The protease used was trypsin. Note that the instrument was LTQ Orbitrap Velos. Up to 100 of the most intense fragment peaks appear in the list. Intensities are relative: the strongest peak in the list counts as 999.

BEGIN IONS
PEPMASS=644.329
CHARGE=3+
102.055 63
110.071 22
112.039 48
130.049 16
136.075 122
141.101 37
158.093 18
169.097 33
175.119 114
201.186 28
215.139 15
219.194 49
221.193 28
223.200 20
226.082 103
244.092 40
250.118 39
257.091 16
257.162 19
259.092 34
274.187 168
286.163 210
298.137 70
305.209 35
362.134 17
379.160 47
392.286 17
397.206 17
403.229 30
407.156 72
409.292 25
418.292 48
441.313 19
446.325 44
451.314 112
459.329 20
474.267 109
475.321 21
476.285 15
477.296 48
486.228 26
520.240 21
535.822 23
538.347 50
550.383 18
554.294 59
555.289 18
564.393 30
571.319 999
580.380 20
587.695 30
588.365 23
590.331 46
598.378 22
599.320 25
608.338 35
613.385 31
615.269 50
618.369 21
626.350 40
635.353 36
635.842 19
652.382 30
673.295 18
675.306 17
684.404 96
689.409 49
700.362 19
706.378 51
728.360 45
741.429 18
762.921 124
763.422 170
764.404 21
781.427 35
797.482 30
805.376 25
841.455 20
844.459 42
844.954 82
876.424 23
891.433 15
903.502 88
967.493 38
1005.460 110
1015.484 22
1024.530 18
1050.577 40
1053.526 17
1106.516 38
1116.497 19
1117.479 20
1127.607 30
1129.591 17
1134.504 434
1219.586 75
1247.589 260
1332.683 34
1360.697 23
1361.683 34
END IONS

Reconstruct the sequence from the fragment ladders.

Since the precursor at m/z 644.329 has charge 3+, its neutral mass is 1929.965 Da.

y-ion series, C-terminus onward, starting at 19.018 (water plus a proton):
y1 175.119: +156.101 = R
y2 274.187: +99.068 = V
y3 403.229: +129.042 = E
y4 474.267: +71.038 = A
y5 571.319: +97.052 = P
y6 684.404: +113.085 = L/I
y7 797.482: +113.078 = L/I
MH+ minus the last y ion: 1133.49 = a gap of unknown composition

b series, N-terminal residue first, counted from a proton (1.007):
b1 130.049: +129.042 = maybe E
b2 244.092: +114.043 = N
b3 407.156: +163.064 = Y
b4 520.240: +113.084 = L/I
b6 805.376: +285.136 = possibly E + R, or V + W (order not shown)
b7 876.424: +71.048 = A
b8 1005.460: +129.036 = E
b9 1134.504: +129.044 = E
b10 1247.589: +113.085 = L/I

Result: [gap 129.042]NYL[gap 285.136]AEELLPAEVR, incomplete where a mass is shown. L is written for L/I.

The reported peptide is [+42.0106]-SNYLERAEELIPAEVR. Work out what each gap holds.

[+42.0106]-S weighs 129.043, for the gap of 129.042.
ER weighs 285.144, for the gap of 285.136.
Peptide mass: 1929.980 Da (calculated).

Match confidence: 99%
Marked peaks: 571.319 y5, 1134.504 b9, 1247.589 b10, 286.163 y5^2, 763.422 y13^2 isotope, 274.187 y2, 762.921 y13^2, 136.075 imm. Y, 175.119 y1, 1005.460 b8, 474.267 y4, 226.082 b2-H2O, 684.404 y6, 844.954 y14^2 isotope, 1219.586 a10, 407.156 b3, 298.137 int(PAE), 102.055 a1, 554.294 y5-NH3, 706.378 y12^2, 379.160 a3, 844.459 y14^2, 244.092 b2, 1106.516 a9, 141.101 int(PA-CO), 259.092 int(EE), 169.097 int(PA), 797.482 y7, 403.229 y3, 486.228 int(ERAE), 805.376 b6, 876.424 b7, 520.240 b4, 1117.479 b9-NH3, 1116.497 b9-H2O, 257.162 y2-NH3, 158.093 y1-NH3, 555.289 y10-NH3^2, 397.206 int(PAEV), 130.049 b1